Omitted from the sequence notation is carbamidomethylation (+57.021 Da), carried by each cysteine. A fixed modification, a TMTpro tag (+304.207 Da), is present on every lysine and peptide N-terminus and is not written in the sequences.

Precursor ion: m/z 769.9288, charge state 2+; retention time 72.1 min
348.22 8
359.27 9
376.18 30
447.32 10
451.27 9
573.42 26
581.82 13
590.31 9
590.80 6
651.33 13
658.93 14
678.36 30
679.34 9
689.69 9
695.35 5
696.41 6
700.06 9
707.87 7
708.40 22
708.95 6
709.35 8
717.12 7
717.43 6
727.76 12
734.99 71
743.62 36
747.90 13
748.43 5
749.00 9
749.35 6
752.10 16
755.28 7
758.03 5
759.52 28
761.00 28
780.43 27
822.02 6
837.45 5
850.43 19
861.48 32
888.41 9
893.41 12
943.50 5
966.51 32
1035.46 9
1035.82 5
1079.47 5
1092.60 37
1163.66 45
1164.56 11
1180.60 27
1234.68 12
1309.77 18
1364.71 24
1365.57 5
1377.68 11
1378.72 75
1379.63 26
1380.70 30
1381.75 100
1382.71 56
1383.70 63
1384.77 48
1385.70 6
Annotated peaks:
- y(3) +IAR, 359.27
- y(5) +LT, 573.42
- y(7) +GE, 759.52
- y(8) +E, 888.41
- y(9) +F, 1035.46
- y(10) +G, 1092.60
- y(11) +A, 1163.66
- b(1) +A, 376.18
- b(2) +A, 447.32
- b(4) +GF, 651.33
- b(5) +E, 780.43
- b(6) +G, 837.45
- b(7) +E, 966.51
- b(8) +L, 1079.47
- b(9) +T, 1180.60
- b(11) +IA, 1364.71
- a(1), 348.22
- precursor-H2O(2+), 761.00
- y(11) isotope, 1164.56
- b(11) isotope, 1365.57
Proposed peptide: AAGFEGELTIAR
Conf.: 99%
Monoisotopic mass: 1537.8425 Da
Mass error: +0.4 ppm
Matched intensity: 31%
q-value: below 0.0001
Protein: Ribonuclease Z (rnz, A0A291Q7H9)
Residues: 289-300
Protein's organism: Streptomyces formicae
Order not fixed by the main ion series: I10-A11

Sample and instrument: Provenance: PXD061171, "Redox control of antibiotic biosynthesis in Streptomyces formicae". The sample was taken from Streptomyces formicae. Conditions of this sample: material: whole-cell biomass; medium: SFM agar; time: 5 days growth. Digestion enzyme: trypsin. Spectra were recorded on Orbitrap Eclipse using CID fragmentation. MS2 resolution: low (0.5 m/z tolerance).